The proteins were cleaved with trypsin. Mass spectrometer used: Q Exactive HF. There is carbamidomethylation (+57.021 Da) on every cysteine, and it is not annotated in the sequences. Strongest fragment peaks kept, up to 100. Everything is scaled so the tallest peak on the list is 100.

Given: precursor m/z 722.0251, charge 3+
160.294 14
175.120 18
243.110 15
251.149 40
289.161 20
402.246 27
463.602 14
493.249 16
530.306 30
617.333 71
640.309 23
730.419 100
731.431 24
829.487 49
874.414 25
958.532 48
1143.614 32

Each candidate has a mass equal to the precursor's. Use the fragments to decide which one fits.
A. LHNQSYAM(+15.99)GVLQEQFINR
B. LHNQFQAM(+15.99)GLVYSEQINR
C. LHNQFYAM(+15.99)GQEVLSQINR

LHNQFYAM(+15.99)GQEVLSQINR, choice C. Matched fragment ions of the b and y series: 5 for A, 7 for B and 13 for C.

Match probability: 99%
Matched peaks: 175.120 = y1; 243.110 = int(NQ); 251.149 = b2; 289.161 = y2; 402.246 = y3; 493.249 = b4; 530.306 = y4; 617.333 = y5; 640.309 = b5; 730.419 = y6; 829.487 = y7; 874.414 = b7; 958.532 = y8; 1143.614 = y10